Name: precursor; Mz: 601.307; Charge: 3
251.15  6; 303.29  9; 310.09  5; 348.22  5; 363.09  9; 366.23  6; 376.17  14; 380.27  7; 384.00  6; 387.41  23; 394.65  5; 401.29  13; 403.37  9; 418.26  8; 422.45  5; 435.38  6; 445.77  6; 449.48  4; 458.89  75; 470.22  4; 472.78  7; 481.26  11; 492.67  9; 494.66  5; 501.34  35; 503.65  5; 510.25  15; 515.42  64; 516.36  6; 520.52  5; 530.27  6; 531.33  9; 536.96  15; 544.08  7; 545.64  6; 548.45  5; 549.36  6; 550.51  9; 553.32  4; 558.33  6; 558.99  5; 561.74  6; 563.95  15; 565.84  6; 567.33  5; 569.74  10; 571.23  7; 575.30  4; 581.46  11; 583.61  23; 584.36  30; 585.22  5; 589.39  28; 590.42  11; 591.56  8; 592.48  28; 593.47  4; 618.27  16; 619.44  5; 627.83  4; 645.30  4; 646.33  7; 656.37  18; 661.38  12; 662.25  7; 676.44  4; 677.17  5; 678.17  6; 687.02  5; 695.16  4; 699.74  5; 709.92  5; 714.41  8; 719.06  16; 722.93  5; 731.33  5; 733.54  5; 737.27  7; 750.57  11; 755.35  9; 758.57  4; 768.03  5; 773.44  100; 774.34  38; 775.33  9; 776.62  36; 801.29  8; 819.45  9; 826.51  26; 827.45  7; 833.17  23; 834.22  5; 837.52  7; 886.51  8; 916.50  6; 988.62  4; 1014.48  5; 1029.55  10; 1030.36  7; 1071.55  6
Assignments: 303.29 is y2, 418.26 is y3, 676.44 is y5, 773.44 is y6, 387.41 is y6++, 886.51 is y7, 1014.48 is y8, 1071.55 is y9, 661.38 is y11++, 719.06 is y12++, 776.62 is y13++, 833.17 is y14++, 251.15 is b2, 481.26 is b4, 618.27 is b5, 731.33 is b6, 916.50 is b8, 458.89 is b8++, 1029.55 is b9, 515.42 is b9++, 563.95 is b10++, 750.57 is b13++, 401.29 is y3-NH3, 755.35 is y6-H2O, 348.22 is b3-H2O, 819.45 is b14-H2O++, 619.44 is b5 M+1, 774.34 is y6 M+1, 1030.36 is b9 M+1
ID: HLDDHLGQLPEEDRK (0.99)
PTMs: none
Chemical formula: C76H120N24O27
Intensity explained: 48%
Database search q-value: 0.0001

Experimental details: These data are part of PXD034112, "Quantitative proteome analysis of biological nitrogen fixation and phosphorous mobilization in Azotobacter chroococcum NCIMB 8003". Conditions of this sample: organism: Azotobacter chroococcum; strain: NCIMB 8003; material: cells. enzyme=trypsin. Fragmentation: CID; instrument: Orbitrap Fusion. MS2 resolution: low (0.5 m/z tolerance).